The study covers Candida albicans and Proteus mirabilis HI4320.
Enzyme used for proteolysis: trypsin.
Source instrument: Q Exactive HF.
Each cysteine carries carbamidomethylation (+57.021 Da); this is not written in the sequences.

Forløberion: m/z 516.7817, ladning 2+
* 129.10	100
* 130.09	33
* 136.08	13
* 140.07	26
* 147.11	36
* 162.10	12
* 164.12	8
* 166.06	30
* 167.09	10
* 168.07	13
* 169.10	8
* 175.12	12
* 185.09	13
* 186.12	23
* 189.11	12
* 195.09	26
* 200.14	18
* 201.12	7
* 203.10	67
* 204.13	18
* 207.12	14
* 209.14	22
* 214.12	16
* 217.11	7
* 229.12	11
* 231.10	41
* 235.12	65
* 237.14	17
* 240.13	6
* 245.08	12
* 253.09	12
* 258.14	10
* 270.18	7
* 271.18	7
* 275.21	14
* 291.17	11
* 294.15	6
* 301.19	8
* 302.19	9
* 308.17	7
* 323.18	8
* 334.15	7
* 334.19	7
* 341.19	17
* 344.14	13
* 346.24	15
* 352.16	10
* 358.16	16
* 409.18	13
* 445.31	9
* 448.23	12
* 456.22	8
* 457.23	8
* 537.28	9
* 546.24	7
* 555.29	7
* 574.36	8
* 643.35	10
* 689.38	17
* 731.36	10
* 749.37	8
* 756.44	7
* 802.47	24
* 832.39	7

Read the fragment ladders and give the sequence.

The precursor ion (m/z 516.7817, charge 2+) has a neutral mass of 1031.549 Da.

We read the y series from the C-terminus, starting from water plus a proton (19.018):
y1 147.11: +128.09 = K
y2 275.21: +128.10 = K
y3 346.24: +71.03 = A
y4 445.31: +99.07 = V
y5 574.36: +129.05 = E
y6 689.38: +115.02 = D
y7 802.47: +113.09 = L/I
Last y -> MH+ (whole peptide): 230.09 = a mass that would fit E + T

Combined: <230.09>LDEVAKK. These steps give only the mass of each gap. L = Leu or Ile.

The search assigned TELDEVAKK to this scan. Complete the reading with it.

Gap 230.09 -> TE (230.090)
The peptide's calculated mass is 1031.550 Da.

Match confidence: very high, 99%
Ions assigned:
147.11 y1
275.21 y2
346.24 y3
445.31 y4
574.36 y5
689.38 y6
802.47 y7
231.10 b2
129.10 y1-H2O
130.09 y1-NH3
203.10 a2
344.14 internal DEV
358.16 internal ELD
457.23 internal LDEV